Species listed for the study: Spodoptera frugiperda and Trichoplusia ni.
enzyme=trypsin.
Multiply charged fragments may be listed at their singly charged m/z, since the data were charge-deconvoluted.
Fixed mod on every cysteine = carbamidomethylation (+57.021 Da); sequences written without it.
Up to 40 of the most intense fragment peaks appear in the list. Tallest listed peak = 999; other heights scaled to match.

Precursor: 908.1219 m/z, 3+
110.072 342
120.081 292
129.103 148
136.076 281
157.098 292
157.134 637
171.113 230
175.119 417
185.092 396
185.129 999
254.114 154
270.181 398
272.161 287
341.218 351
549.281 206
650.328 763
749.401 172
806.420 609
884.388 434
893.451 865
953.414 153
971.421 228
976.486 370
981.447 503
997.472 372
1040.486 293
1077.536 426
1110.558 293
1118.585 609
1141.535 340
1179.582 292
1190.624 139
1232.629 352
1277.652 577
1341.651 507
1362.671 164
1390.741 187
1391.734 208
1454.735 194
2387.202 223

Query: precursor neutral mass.
2721.344 Da. Working: subtract the proton mass 1.00728 from the m/z, then multiply by 3.

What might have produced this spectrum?
LASPSYGDLNHLISLTM(+15.99)SGVTTCLR [0.95]

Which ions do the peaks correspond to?
ion	m/z
b2	185.129
y8	893.451
y5	650.328
a2	157.134
y7	806.420
y12-CH4SO	1277.652
y12	1341.651
y10-CH4SO	1077.536
y1	175.119
int. SP	185.092
y9-CH4SO	976.486
imm(H)	110.072
y10	1141.535
y9	1040.486
int. GV	157.098
b3	272.161
imm(Y)	136.076
y22-CH4SO	2387.202
y13-CH4SO M+1	1391.734
y4	549.281
y13	1454.735
y13-CH4SO	1390.741
y6	749.401
int. GV-CO	129.103
y11-CH4SO	1190.624

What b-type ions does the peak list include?
b2 and b3.

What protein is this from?
Tubulin beta chain (SFRICE_014920, A0A2H1VXQ4, Spodoptera frugiperda), residues 217 to 241; number of other genes with the same peptide: 1.